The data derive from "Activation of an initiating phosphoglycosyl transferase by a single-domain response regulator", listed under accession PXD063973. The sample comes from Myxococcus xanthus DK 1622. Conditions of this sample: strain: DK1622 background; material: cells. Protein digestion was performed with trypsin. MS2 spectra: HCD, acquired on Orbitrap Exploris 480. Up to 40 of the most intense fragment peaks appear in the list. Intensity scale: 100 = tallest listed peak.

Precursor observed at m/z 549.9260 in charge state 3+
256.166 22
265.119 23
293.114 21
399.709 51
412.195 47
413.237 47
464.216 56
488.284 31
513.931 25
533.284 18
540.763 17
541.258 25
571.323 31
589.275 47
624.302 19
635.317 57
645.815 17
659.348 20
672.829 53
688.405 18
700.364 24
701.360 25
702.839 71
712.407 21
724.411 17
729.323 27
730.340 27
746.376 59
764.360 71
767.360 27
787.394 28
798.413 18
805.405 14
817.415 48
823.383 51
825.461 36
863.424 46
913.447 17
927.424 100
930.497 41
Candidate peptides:
- TSDPAYAHDLAETTR (0.90)
Chemical formula: C69H106N20O27; Bond coverage: 4 of 14; From protein: Serine/threonine protein kinase (MXAN_3710, Q1D627); Location: 60-74; Precursor neutral mass: 1646.756 Da
Peak assignments: y(7) = 805.405, y(11)++ = 624.302, y(12)++ = 672.829, y(13)++ = 730.340, y(7)-H2O = 787.394
Probably co-isolated: TAYEM[Oxidation]ALER/2 at m/z 550.26, with y(4) = 488.284, y(5) = 635.317, y(6) = 764.360, y(7) = 927.424